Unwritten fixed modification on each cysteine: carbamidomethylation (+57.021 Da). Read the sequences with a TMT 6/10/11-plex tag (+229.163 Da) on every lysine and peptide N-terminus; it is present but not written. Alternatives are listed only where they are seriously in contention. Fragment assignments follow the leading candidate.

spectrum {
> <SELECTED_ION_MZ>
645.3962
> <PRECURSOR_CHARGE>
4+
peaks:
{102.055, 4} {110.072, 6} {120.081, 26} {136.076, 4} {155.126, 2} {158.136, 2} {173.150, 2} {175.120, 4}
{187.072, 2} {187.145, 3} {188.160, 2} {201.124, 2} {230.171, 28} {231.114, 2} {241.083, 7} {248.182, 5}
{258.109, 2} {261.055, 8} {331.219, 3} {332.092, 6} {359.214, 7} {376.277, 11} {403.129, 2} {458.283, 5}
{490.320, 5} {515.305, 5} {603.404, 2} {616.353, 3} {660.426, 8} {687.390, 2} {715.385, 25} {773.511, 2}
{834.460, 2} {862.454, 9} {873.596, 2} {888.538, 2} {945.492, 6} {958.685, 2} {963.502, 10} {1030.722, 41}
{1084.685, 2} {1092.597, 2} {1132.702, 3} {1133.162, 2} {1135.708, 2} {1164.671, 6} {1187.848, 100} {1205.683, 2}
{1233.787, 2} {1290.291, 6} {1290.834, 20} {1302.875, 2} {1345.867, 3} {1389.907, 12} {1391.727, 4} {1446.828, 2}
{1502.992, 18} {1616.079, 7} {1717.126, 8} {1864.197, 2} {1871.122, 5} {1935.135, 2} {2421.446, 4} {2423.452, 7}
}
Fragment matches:
376.277 → y1 +K
1187.848 → y4 +PKK
1302.875 → y5 +D
1389.907 → y6 +S
1502.992 → y7 +L
1616.079 → y8 +I
1717.126 → y9 +T
1864.197 → y10 +F
359.214 → b1 +E
458.283 → b2 +V
515.305 → b3 +G
715.385 → b5 +EA
862.454 → b6 +F
963.502 → b7 +T
1391.727 → b11
945.492 → b7-H2O
331.219 → a1
687.390 → a5
834.460 → a6
187.072 → int. GE
201.124 → int. LS
258.109 → int. GEA
102.055 → Imm-E
120.081 → Imm-F
230.171 → tag ion
Candidate sequences:
#1 EVGEAFTILSDPKKK, secure, 99%
PTMs: only the fixed ones
Chemical formula: C107[13C]16H204N22[15N]4O32
Calculated mass: 2577.5553 Da
Precursor error: +0.1 ppm
Protein match: DnaJ homolog subfamily C member 7 (DNAJC7, Q99615)
Measured neutral mass: 2577.556 Da

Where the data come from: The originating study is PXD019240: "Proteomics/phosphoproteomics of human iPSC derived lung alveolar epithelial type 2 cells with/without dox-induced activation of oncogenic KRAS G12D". The biological material was derived from Homo sapiens. Recorded for this sample: strain: iPSC line with NKX2-1 GFP and SFTPC tdTomato reporters; material: iPSC-derived alveolar epithelial type 2 cells; genotype: doxycycline-inducible KRAS G12D in AAVS1; extract: whole proteome; tmt mix: doxycycline vs vehicle. enzyme=trypsin. Data were collected on Q Exactive HF-X. Peaks come from MaxQuant's processed lists, in which most multiply charged fragments are given as 1+.